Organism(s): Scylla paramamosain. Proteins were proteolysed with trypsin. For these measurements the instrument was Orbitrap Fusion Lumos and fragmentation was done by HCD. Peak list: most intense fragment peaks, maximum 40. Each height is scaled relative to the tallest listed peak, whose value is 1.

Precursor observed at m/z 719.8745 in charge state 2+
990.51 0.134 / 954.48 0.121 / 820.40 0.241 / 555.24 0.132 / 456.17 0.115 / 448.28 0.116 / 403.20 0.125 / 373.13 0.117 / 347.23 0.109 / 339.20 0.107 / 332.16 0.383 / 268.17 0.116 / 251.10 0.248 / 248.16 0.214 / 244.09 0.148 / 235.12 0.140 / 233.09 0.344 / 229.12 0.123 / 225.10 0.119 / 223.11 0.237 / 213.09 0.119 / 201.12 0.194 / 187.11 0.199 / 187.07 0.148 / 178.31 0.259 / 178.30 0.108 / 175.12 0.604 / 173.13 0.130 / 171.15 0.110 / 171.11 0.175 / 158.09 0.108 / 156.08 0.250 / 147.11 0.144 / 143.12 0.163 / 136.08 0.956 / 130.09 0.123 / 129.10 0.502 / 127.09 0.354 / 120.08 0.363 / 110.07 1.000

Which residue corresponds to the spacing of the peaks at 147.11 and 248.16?
A residue mass of 101.05, that of threonine (T), matches the observed gap of 101.05.

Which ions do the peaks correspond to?
129.10: y1-H2O | 130.09: y1-NH3 | 136.08: imm Y | 147.11: y1 | 223.11: a2 | 233.09: b2-H2O | 244.09: internal-GGE | 248.16: y2 | 251.10: b2 | 332.16: b3-H2O | 347.23: y3 | 373.13: internal-GGEE | 448.28: y4 | 820.40: y8 | 990.51: y10

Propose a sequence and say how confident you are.
YSVVAVGGEETVTK [confident]